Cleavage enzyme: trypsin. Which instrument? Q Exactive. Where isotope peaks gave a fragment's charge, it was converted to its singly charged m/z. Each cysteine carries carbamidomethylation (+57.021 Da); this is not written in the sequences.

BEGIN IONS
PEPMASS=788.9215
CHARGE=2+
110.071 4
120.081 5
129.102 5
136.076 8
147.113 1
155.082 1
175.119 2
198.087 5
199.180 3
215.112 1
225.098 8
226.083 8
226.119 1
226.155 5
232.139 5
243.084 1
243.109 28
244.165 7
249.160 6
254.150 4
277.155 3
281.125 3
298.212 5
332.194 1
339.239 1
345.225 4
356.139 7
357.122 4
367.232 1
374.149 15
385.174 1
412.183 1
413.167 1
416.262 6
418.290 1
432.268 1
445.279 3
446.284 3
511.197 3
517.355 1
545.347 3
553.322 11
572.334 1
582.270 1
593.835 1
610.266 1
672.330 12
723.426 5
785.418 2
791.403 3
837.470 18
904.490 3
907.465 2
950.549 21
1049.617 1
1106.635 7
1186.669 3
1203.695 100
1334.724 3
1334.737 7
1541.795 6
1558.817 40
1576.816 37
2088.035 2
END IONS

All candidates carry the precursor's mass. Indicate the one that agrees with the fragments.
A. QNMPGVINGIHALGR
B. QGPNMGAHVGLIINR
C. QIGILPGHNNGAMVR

Result: A, QNMPGVINGIHALGR. Number of matched b and y ions: 14 for A, 2 for B and 1 for C.

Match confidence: very high
Ion assignments: 110.07 is imm. H, 155.08 is int(PG), 175.12 is y1, 215.11 is a2, 225.10 is b2-18, 226.08 is b2-17, 232.14 is y2, 243.11 is b2, 254.15 is int(PGV), 345.23 is y3, 356.14 is b3-18, 357.12 is b3-17, 367.23 is int(PGVI), 374.15 is b3, 416.26 is y4, 511.20 is b5-17, 553.32 is y5, 593.84 is y12-17(2+), 610.27 is b6-17, 723.43 is y7, 837.47 is y8, 950.55 is y9, 1049.62 is y10, 1106.64 is y11, 1186.67 is y12-17, 1203.70 is y12, 1334.74 is y13